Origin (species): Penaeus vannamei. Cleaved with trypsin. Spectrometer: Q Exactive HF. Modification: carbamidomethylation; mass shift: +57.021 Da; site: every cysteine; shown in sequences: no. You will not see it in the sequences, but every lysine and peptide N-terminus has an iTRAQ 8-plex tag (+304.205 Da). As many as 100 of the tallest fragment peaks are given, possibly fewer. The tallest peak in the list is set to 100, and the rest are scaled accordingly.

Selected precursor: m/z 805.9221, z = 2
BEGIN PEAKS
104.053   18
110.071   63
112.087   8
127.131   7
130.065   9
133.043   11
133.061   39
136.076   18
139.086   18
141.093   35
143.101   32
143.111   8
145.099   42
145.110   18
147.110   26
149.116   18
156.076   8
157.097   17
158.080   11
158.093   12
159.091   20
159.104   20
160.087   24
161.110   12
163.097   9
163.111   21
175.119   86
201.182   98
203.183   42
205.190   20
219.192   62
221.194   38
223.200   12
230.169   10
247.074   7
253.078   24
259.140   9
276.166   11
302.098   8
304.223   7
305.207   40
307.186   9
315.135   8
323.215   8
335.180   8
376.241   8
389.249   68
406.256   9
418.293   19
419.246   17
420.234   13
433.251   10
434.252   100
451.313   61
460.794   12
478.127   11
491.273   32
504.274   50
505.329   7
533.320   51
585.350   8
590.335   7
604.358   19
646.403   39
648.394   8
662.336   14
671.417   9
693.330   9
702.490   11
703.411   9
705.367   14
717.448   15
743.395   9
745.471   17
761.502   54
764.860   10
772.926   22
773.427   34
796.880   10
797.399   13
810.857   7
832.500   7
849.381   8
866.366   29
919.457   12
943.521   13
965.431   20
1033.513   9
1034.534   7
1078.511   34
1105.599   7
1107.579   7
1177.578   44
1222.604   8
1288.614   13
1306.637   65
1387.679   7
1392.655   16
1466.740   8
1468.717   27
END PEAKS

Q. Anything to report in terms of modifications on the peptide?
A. No.

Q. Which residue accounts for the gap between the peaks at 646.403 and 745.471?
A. The spacing comes out at 99.068. That corresponds to valine (V), residue mass 99.068.

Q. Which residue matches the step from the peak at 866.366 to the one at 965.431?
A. The separation is 99.065, consistent with valine (V) at residue mass 99.068.

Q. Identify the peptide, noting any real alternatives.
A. EVLVSCDDLTR [confident, 99%]

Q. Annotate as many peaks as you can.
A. 112.087 = immonium R-NH3, 133.043 = immonium C(cam), 158.093 = y_1-NH3, 175.119 = y_1, 259.140 = y_2-NH3, 276.166 = y_2, 389.249 = y_3, 406.256 = a_1, 434.252 = b_1, 504.274 = y_4, 505.329 = a_2, 533.320 = b_2, 646.403 = b_3, 745.471 = b_4, 797.399 = prec-NH3++, 832.500 = b_5, 866.366 = y_7, 965.431 = y_8, 1078.511 = y_9, 1177.578 = y_10

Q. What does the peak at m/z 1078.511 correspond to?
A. m/z 1078.511 is due to y_9, that is, the last 9 residues (LVSCDDLTR), charge 1+.

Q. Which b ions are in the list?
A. b1, b2, b3, b4 and b5.

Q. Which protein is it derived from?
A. Putative unconventional myosin-XIX (C7M84_007937, A0A423TB26), residues 54 to 64.

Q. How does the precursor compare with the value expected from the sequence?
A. We calculate m/z 805.9217, so the error is +0.5 ppm.